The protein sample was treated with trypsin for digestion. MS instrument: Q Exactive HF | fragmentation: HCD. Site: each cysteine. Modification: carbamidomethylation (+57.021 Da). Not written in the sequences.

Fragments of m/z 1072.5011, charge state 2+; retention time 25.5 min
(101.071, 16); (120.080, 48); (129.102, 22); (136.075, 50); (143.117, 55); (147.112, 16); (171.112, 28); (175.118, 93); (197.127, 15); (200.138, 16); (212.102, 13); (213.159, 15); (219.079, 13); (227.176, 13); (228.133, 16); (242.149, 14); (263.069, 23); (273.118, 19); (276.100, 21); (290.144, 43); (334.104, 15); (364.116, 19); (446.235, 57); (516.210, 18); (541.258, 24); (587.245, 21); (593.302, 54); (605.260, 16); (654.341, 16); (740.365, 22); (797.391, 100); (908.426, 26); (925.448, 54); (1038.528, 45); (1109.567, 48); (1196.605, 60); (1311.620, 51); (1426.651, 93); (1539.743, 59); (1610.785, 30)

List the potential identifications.
GLTDM[Oxidation]ALDDSALQGFFGVDR
Conf.: 0.99

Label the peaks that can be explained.
101.071 -> imm(Q); 120.080 -> imm(F); 143.117 -> a2; 171.112 -> b2; 175.118 -> y1; 219.079 -> int(M[Oxidation]A); 242.149 -> int(LQ); 263.069 -> int(DM[Oxidation]); 273.118 -> y2-NH3; 290.144 -> y2; 334.104 -> int(DM[Oxidation]A); 364.116 -> int(TDM[Oxidation]); 446.235 -> y4; 516.210 -> b5-H2O; 541.258 -> b6-CH4SO; 587.245 -> b6-H2O; 593.302 -> y5; 605.260 -> b6; 654.341 -> b7-CH4SO; 740.365 -> y6; 797.391 -> y7; 908.426 -> y8-NH3; 925.448 -> y8; 1038.528 -> y9; 1109.567 -> y10; 1196.605 -> y11; 1311.620 -> y12; 1426.651 -> y13; 1539.743 -> y14; 1610.785 -> y15